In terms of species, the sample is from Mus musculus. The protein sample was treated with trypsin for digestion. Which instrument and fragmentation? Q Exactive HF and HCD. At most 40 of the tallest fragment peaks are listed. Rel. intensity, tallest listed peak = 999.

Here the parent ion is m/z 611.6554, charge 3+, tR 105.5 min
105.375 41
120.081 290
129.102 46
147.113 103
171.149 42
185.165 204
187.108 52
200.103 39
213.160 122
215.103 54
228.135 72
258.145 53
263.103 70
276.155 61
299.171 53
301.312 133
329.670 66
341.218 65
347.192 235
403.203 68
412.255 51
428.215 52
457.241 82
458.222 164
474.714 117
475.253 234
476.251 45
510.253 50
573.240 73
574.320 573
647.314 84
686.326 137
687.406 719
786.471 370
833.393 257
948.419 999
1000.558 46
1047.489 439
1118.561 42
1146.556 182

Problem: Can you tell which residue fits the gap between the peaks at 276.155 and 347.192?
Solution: The spacing comes out at 71.037. That corresponds to alanine (A), residue mass 71.037.

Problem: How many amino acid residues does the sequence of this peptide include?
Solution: Residue count: 15.

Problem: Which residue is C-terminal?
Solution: K = lysine.

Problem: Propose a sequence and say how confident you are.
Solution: DWRDLFDVVIVQAEK
Estimated probability: 0.99
Alternative assignments: none

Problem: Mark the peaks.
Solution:
- b7, 948.419
- y6, 687.406
- y5, 574.320
- b8, 1047.489
- y7, 786.471
- imm(F), 120.081
- b6, 833.393
- y3, 347.192
- y4, 475.253
- int(VI-CO), 185.165
- b9, 1146.556
- b5, 686.326
- int(VI), 213.160
- b7++, 474.714
- y1, 147.113
- y4-H2O, 457.241
- b4, 573.240
- int(VQ), 228.135
- int(FD), 263.103
- int(IVQ), 341.218
- y2, 276.155
- int(DV), 215.103
- int(VQA), 299.171
- y2-H2O, 258.145
- int(DV-CO), 187.108
- int(VQAE), 428.215
- int(IVQA), 412.255
- y1-H2O, 129.102
- y9, 1000.558
- a9, 1118.561
- int(QA), 200.103